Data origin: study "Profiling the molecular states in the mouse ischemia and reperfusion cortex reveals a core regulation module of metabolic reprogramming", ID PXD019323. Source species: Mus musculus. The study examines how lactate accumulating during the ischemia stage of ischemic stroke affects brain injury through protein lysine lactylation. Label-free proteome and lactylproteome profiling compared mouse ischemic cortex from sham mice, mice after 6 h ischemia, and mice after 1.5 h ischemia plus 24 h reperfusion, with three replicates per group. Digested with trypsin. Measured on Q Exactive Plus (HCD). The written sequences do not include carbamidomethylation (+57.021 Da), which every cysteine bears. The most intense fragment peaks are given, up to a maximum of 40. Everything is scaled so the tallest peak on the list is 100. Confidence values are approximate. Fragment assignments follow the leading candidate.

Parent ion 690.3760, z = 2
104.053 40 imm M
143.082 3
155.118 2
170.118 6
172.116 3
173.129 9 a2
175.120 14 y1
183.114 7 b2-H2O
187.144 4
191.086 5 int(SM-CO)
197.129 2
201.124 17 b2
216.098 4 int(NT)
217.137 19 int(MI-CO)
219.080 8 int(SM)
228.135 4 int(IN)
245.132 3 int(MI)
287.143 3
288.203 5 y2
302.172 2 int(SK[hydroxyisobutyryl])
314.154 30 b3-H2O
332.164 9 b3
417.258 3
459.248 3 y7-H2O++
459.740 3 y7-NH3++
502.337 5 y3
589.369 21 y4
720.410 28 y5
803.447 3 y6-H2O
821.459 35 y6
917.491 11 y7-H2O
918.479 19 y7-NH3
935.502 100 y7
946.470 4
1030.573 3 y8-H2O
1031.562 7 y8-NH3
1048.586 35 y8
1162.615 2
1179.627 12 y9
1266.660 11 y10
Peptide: LSMINTMSK[hydroxyisobutyryl]IR (prob. 90%)
Mods: hydroxyisobutyrylation on K9 | Elemental formula: C58H106N16O18S2 | Precursor mass error: +4.5 ppm | Bonds covered: 10 of 10 | From protein: Endophilin-A1 (Sh3gl2, Q62420) | Protein positions: 68-78 | Neutral mass: 1378.737 Da | Residues the ladder does not order: none